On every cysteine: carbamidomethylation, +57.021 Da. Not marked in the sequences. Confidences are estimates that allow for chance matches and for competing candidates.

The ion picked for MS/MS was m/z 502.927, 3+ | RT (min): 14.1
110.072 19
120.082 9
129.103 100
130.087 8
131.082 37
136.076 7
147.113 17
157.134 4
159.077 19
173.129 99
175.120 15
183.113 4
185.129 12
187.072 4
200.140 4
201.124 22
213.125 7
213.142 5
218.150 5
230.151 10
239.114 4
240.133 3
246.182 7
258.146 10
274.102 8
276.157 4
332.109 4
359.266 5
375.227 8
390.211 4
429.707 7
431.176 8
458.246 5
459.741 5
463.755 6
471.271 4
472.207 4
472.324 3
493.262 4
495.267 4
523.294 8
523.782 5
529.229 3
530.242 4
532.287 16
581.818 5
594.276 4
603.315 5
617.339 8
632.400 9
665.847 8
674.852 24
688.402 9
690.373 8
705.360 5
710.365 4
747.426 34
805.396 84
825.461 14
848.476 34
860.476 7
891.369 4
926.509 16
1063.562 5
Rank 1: SADAVHTHSEALLR (very strong)
Mods: none | Elemental formula: C63H103N21O22 | Calculated monoisotopic mass: 1505.7587 Da | Intensity explained: 27% | Cleavages seen: 10 of 13 | From protein: Reticulon (rtn4b, Q4G5V0) | Location: 767-780 | Precursor neutral mass: 1505.759 Da | Order not fixed by the main ion series: S9-E10, A11-L13
Annotation: 175.120: y1 | 472.324: y4 | 688.402: y6 | 825.461: y7 | 926.509: y8 | 463.755: y8++ | 1063.562: y9 | 532.287: y9++ | 581.818: y10++ | 617.339: y11++ | 674.852: y12++ | 710.365: y13++ | 159.077: b2 | 274.102: b3 | 523.782: y9-NH3++ | 665.847: y12-H2O++ | 131.082: a2 | 110.072: H immonium

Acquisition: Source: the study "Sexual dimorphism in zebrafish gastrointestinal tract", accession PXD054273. Sample: Danio rerio. Experimental condition: material: gastrointestinal tract. The proteins were cleaved with trypsin. Peptides were fragmented with HCD and the spectra were recorded on Q Exactive HF.